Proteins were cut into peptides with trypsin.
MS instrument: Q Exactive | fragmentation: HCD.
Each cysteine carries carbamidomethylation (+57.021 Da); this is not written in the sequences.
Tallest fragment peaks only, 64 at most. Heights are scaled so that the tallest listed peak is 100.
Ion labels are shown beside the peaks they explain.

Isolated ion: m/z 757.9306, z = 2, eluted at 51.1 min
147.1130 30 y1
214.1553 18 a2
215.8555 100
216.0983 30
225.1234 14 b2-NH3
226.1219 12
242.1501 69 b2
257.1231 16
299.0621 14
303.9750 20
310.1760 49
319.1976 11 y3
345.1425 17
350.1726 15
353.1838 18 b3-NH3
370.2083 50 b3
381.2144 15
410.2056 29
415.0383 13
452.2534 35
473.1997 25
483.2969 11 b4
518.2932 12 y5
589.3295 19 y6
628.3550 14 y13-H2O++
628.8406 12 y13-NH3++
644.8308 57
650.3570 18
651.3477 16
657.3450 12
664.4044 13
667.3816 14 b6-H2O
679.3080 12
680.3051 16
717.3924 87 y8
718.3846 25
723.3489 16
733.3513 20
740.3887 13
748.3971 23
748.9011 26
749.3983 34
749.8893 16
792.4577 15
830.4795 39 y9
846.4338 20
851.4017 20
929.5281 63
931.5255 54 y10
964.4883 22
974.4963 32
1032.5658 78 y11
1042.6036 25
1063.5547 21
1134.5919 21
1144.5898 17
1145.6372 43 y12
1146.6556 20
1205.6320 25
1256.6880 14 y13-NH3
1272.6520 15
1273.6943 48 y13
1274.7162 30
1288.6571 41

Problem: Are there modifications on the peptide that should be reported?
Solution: Negative.

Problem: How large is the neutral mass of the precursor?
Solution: By the relation M = (m/z − 1.00728) × 2, M is 1513.847 Da.

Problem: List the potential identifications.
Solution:
  IQQLTTLGAAQATAK (high)
Likely co-fragmented peptide: TNEQIHQLVAAYK (2+), giving b2 216.0983, y2 310.1760, b3 345.1425, y3 381.2144, y4 452.2534, b4 473.1997, y6 664.4044, y7 792.4577, b7 851.4017, b8 964.4883, y9 1042.6036, b9 1063.5547, b10 1134.5919, b11 1205.6320